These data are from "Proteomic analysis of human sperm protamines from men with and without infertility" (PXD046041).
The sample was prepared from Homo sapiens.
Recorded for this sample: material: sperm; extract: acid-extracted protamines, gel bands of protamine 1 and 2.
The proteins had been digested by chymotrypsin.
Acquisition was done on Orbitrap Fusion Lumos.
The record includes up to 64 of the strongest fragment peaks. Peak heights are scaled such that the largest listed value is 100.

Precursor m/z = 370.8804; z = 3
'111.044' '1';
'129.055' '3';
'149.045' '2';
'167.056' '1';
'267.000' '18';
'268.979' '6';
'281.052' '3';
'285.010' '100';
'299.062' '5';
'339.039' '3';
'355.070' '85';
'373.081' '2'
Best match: not identified
Precursor neutral mass: 1109.619 Da